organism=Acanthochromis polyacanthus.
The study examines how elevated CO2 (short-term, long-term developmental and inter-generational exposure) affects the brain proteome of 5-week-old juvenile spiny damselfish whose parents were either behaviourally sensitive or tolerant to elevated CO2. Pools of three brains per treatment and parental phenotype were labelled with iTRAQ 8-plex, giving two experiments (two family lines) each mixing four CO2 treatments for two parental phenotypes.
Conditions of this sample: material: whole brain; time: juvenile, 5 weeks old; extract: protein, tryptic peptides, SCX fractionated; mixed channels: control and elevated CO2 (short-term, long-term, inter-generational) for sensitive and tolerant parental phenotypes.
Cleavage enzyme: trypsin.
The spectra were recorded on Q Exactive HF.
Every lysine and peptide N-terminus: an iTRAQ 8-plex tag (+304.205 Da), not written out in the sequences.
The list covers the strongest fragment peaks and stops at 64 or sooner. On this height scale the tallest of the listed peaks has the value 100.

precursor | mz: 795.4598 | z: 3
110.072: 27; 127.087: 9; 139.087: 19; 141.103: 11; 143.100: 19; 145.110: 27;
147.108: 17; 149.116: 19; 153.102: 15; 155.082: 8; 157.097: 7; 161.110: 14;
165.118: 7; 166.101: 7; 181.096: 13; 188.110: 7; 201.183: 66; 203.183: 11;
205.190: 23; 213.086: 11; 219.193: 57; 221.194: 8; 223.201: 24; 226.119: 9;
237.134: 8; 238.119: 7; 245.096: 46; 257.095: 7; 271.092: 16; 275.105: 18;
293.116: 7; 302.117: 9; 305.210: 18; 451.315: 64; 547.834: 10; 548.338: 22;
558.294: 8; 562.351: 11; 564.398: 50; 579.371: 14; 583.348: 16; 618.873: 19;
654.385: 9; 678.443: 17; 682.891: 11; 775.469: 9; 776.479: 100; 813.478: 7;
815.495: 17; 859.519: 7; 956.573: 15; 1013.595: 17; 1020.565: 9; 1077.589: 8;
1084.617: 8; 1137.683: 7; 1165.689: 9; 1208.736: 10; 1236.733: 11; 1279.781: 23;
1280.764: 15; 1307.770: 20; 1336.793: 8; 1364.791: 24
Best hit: SRPPAPLAAAAGPM[+15.9949]PDLK (confident, 99%)
Calculated monoisotopic mass: 2383.3507 Da
Intensity explained: 40%
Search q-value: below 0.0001
Residues the ladder does not order: S1-R2, P3-A5, P6-A8, P13-M14, P15-D16
Explained peaks: 226.119 [AGP internal], 302.117 [GPM[+15.9949] internal], 305.210 [cleaved tag], 451.315 [y1], 547.834 [b8++], 548.338 [b2], 564.398 [y2], 583.348 [b9++], 618.873 [b10++], 654.385 [b11++], 682.891 [b12++], 776.479 [y4], 813.478 [b5], 859.519 [y5-CH4SO], 1020.565 [y6], 1077.589 [y7], 1084.617 [y8-CH4SO], 1165.689 [b9], 1208.736 [a10], 1236.733 [b10], 1307.770 [b11], 1336.793 [a12], 1364.791 [b12]